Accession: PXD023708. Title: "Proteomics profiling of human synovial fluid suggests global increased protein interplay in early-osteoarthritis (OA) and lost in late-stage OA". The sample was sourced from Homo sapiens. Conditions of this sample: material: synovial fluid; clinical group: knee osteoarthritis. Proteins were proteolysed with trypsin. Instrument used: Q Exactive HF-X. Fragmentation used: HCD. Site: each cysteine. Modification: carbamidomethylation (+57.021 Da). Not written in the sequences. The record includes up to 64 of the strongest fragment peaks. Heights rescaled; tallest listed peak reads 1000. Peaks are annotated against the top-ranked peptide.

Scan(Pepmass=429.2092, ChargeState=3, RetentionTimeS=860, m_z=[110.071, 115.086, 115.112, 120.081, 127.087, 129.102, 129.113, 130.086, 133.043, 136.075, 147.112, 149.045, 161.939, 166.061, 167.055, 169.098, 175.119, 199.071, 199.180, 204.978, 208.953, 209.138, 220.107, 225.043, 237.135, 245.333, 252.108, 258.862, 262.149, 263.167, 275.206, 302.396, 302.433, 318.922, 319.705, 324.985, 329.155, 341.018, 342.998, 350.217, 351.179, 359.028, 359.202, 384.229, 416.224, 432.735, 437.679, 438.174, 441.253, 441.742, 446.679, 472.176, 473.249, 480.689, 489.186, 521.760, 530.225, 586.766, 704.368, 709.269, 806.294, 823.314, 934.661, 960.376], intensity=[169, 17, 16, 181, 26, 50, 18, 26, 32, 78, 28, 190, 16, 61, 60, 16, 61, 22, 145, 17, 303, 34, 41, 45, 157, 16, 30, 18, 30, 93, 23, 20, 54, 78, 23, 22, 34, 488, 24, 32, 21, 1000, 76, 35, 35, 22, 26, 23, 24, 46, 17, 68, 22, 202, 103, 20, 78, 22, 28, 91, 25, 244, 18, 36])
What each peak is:
y1+: 175.119
y3+: 329.155
y4+: 489.186
y6+: 709.269
y7+: 823.314
y8+: 960.376
y8++: 480.689
y9++: 530.225
y10++: 586.766
y7-NH3+: 806.294
y8-NH3++: 472.176
a2+: 199.180
internal-IVH: 350.217
internal-VHN: 351.179
immonium H: 110.071
immonium R: 129.113
immonium C(cam): 133.043
immonium Y: 136.075
Best match: LIVHNGYCD[Dehydrated]GR
Certainty: 90%
Formula: C55H84N18O16S
Calculated mass: 1284.6033 Da
Precursor error: +1.9 ppm
Bonds covered: 8 of 10
Species: Homo sapiens
Measured neutral mass: 1284.606 Da